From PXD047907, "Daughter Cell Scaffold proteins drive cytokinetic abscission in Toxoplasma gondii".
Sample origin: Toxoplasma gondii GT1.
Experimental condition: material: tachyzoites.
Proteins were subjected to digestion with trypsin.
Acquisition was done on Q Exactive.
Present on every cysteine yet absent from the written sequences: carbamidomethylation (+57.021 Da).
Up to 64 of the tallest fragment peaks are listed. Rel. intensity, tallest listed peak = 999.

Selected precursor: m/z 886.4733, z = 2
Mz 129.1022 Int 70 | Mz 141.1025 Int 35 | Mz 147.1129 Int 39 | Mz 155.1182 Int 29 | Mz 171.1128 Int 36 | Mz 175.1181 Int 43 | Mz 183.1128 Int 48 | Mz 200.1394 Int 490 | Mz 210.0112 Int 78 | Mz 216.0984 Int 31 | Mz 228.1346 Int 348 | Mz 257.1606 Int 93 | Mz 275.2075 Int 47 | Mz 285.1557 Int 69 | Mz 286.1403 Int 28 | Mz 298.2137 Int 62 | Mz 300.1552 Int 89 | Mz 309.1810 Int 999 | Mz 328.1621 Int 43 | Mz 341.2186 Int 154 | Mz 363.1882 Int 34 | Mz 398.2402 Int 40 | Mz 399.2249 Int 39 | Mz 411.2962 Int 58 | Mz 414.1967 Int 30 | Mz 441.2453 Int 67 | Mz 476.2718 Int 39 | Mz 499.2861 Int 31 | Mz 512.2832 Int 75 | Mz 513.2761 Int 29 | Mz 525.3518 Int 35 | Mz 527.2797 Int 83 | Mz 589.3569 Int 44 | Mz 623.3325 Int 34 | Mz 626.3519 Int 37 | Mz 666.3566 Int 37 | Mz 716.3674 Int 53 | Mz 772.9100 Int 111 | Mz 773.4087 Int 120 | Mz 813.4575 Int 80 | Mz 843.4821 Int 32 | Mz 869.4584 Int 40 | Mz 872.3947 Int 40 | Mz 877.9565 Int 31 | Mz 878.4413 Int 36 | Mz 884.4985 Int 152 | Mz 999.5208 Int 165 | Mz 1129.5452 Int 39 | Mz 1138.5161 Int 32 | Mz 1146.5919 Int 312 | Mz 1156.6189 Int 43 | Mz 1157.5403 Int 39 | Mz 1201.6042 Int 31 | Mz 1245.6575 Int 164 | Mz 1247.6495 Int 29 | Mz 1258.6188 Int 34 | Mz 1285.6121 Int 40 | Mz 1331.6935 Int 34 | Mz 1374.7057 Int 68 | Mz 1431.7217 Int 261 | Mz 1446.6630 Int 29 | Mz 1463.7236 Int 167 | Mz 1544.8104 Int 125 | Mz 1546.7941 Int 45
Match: NILGEVFDASNSHLKK
How sure: near certain, 99%
Alternative assignments: none
PTMs: none; Elemental formula: C78H126N22O25; Precursor mass error: +3.2 ppm; Matched intensity: 55%; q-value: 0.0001; Protein match: DnaK family protein (TGGT1_219310, S7V1R0); Protein positions: 69-84; Taxon: Toxoplasma gondii; Order not fixed by the main ion series: N1-I2, S10-S12, H13-L14
Interpreted peaks: y1+ (147.1129), y2+ (275.2075), y4+ (525.3518), y7+ (813.4575), y8+ (884.4985), y9+ (999.5208), y10+ (1146.5919), y11+ (1245.6575), y11++ (623.3325), y12+ (1374.7057), y13+ (1431.7217), y13++ (716.3674), y14+ (1544.8104), y14++ (772.9100), b2+ (228.1346), b3+ (341.2186), b4+ (398.2402), b5+ (527.2797), b6+ (626.3519), y1-H2O+ (129.1022), a2+ (200.1394), a5+ (499.2861), parent-NH3++ (877.9565), int(LG) (171.1128), int(GEV) (286.1403), int(LGE) (300.1552), int(LGEV) (399.2249), y14++ isotope (773.4087)